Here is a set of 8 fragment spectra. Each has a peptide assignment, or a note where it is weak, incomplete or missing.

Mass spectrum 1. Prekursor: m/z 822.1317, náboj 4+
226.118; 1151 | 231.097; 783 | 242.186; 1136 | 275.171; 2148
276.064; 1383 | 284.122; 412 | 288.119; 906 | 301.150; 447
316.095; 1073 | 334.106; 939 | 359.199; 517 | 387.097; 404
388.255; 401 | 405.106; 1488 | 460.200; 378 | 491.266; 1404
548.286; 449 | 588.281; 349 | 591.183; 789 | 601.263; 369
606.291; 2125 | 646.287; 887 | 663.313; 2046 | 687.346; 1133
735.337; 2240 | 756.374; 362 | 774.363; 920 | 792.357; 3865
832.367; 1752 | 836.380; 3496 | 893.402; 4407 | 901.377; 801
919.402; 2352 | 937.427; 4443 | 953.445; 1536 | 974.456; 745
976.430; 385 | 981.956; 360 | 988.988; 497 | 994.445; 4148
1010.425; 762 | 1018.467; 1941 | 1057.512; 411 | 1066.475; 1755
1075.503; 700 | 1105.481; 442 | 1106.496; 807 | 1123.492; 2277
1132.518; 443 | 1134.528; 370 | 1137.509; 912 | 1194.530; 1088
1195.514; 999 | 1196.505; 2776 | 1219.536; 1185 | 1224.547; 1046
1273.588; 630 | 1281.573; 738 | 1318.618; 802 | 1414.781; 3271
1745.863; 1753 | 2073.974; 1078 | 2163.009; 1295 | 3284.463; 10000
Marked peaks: none made
Best hit: unidentified
Observed mass: 3284.498 Da

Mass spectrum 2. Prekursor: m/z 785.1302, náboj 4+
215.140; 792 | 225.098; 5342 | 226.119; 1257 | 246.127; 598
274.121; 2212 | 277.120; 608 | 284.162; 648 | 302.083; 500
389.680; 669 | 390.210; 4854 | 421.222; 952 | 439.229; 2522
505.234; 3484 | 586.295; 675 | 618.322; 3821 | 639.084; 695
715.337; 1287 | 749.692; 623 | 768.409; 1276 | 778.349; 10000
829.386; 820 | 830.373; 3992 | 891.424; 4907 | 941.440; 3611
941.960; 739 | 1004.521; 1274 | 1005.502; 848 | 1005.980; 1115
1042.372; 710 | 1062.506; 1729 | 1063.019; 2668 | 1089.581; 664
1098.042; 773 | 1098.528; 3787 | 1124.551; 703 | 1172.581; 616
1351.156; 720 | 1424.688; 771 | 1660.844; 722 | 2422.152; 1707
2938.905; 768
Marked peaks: internal-TI = 215.14, b2 = 225.10, internal-LC[+57.0215]-28 = 246.13, internal-LC[+57.0215] = 274.12, internal-FE = 277.12, y6(2+) = 389.68, y3 = 390.21, b4-18 = 421.22, b4 = 439.23, y4 = 505.23, b5 = 586.30, y5 = 618.32, b6 = 715.34, b19(3+) = 749.69, y6 = 778.35, b7 = 830.37, y7 = 891.42, y15(2+) = 941.44, y8 = 1004.52, y16(2+) = 1005.50, y17(2+) = 1062.51, y18(2+) = 1098.04, y11 = 1424.69
Best hit: HSTIFEN[+0.9840]LANKADRDQYELLC[+57.0215]LDNTR [50%] / HSTIFENLAN[+0.9840]KADRDQYELLC[+57.0215]LDNTR [40%]
These differ only in where the modification sits.
Observed mass: 3136.492 Da

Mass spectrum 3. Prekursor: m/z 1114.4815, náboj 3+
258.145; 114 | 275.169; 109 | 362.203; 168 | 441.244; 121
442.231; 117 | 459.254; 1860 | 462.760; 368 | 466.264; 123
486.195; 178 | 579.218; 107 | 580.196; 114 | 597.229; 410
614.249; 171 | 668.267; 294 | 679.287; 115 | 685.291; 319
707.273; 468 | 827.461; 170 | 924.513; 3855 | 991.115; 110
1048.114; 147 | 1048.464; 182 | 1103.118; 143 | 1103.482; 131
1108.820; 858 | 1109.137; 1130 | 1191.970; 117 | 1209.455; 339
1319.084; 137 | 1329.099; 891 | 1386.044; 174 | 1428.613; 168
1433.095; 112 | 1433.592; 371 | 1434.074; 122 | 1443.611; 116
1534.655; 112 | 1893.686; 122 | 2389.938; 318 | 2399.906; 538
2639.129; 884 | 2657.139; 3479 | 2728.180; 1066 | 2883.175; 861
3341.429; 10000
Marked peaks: y2-17 = 258.15, y2 = 275.17, y3 = 362.20, y4-18 = 441.24, y4-17 = 442.23, y4 = 459.25, y9(2+) = 462.76, internal-PPASL = 466.26, b5 = 486.20, b6-17 = 597.23, b6 = 614.25, b7-17 = 668.27, b7 = 685.29, y8 = 827.46, y9 = 924.51, y20-17(2+) = 1103.48, b22(2+) = 1209.46, y26(2+) = 1428.61, b27-18(2+) = 1433.10, b27-17(2+) = 1433.59, b17 = 1893.69, b22-18 = 2399.91, y24-18 = 2639.13, y24 = 2657.14, y25 = 2728.18, b27 = 2883.18, precursor = 3341.43
Best hit: AEGNNQAPGEEEEEEEEATNTHPPASLPSQK, carrying a sodium ion in place of a proton (+21.982 Da) at an undetermined site [40%]
Observed mass: 3340.423 Da

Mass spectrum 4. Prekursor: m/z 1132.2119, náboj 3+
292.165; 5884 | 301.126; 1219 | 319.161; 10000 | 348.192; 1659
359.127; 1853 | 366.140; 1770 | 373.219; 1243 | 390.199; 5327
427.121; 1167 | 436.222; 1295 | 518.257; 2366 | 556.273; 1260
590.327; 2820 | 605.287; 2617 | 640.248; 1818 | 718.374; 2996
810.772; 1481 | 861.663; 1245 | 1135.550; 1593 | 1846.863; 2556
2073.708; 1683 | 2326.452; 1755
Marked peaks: internal-YK = 292.17, y3 = 319.16, b3 = 348.19, y4 = 390.20, y6 = 518.26, internal-PDGGKT = 556.27, b5 = 590.33, y7 = 605.29, y8 = 718.37, b9 = 1135.55, y19 = 1846.86
Best hit: IAYKNWETEITAQPDGGKTENC[+57.0215]AVLSGAAN[+0.9840]GK [80%]
Observed mass: 3393.614 Da

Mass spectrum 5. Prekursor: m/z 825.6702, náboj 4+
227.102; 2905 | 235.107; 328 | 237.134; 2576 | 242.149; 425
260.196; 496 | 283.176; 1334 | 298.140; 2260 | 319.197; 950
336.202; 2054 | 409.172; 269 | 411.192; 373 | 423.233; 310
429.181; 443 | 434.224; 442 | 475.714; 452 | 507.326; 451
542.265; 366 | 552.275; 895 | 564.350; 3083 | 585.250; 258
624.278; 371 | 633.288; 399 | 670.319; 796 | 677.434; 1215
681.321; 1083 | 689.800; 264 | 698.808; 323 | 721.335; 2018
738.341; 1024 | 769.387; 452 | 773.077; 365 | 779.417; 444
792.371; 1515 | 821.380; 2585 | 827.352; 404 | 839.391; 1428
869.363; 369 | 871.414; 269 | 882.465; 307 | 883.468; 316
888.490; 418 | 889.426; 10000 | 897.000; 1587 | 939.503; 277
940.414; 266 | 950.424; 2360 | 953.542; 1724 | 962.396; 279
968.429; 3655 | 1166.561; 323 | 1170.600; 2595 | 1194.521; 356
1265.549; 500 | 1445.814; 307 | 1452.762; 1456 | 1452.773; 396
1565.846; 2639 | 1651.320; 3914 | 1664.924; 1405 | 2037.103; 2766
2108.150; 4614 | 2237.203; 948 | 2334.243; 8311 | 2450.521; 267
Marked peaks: none made
Best hit: none found
Observed mass: 3298.652 Da

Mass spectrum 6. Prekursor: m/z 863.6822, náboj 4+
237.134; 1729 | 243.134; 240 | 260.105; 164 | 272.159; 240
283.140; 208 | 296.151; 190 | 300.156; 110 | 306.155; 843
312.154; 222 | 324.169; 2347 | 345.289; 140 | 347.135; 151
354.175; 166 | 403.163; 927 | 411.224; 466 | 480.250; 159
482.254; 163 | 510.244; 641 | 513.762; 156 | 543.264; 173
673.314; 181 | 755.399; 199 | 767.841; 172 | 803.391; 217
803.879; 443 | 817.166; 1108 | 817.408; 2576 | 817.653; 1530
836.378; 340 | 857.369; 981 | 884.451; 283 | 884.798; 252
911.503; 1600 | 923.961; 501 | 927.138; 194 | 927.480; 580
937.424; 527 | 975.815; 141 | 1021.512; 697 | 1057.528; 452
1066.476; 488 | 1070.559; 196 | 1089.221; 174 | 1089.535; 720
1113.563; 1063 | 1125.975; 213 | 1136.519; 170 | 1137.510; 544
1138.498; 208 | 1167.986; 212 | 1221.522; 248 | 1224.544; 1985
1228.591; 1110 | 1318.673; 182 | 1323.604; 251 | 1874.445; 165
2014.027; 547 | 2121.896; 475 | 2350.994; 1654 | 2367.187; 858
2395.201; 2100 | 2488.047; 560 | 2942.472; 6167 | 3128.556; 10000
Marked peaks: none made
Best hit: unassigned
Observed mass: 3450.700 Da

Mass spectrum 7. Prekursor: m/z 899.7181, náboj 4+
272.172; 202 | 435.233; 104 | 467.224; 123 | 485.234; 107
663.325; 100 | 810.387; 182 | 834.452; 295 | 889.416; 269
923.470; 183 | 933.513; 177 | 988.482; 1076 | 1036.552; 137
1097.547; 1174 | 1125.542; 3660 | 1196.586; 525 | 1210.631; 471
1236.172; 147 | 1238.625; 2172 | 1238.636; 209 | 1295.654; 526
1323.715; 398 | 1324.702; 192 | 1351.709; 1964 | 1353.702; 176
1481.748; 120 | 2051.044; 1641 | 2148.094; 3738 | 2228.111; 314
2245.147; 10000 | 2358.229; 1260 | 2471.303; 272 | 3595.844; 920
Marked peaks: b6 = 663.33, y7 = 834.45, b8 = 889.42, y8 = 933.51, b9 = 988.48, b20(2+) = 1097.55, b10 = 1125.54, a11 = 1210.63, y22(2+) = 1236.17, b11 = 1238.63, a12 = 1323.72, b12 = 1351.71, y18 = 2051.04, y19 = 2148.09, y20-17 = 2228.11, y20 = 2245.15, y21 = 2358.23, y22 = 2471.30, precursor = 3595.84
Best hit: SGNTFRPEVHLLPPPSEELALNELVTLTC[+57.0215]LAR, carrying a sodium ion in place of a proton (+21.982 Da) at an undetermined site [40%]
Observed mass: 3594.843 Da

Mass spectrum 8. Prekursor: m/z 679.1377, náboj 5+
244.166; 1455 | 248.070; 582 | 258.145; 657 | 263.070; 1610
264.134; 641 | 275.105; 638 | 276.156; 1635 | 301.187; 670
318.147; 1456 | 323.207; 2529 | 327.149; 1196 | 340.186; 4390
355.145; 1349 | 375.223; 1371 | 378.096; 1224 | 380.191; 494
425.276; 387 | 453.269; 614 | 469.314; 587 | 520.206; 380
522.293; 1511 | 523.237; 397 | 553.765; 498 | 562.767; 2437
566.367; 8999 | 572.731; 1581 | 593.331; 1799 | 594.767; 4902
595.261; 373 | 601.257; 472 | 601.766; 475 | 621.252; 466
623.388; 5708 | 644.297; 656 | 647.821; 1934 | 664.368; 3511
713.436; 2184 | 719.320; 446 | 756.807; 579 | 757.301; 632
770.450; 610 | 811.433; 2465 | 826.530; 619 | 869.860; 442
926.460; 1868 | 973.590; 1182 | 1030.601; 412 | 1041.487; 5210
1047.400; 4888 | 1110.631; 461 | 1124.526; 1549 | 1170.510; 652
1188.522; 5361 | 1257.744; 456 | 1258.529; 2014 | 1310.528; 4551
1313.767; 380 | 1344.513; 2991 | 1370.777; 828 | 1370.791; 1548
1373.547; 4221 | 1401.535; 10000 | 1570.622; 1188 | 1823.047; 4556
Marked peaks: y2 = 244.17, b2 = 248.07, internal-PPK = 323.21, internal-PEL = 340.19, internal-C[+57.0215]PP = 355.15, internal-PELL = 453.27, y4 = 469.31, internal-PPC[+57.0215]PA = 523.24, y5 = 566.37, b9(2+) = 572.73, b10(2+) = 621.25, y6 = 713.44, y8 = 973.59, b8 = 1047.40, y12 = 1313.77, y13 = 1370.78, a11 = 1373.55, b11 = 1401.54, y17 = 1823.05
Best hit: SC[+57.0215]DKTH[+57.0215]TC[+57.0215]PPC[+57.0215]PAPELLGGPSVFLFPPKPK [20%] / SC[+57.0215]DK[+57.0215]THTC[+57.0215]PPC[+57.0215]PAPELLGGPSVFLFPPKPK [15%] / SC[+57.0215]D[+57.0215]KTHTC[+57.0215]PPC[+57.0215]PAPELLGGPSVFLFPPKPK [5%]
These differ only in where the modification sits.
Observed mass: 3390.652 Da

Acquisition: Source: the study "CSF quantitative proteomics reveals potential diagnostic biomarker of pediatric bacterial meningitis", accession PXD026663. Material from Homo sapiens was analysed. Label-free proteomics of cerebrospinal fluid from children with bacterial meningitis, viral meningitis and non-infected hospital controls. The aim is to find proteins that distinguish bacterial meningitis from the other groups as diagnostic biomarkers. enzyme=trypsin. What were the spectra measured on? Q Exactive. Multiply charged fragments may be listed at their singly charged m/z, since the data were charge-deconvoluted.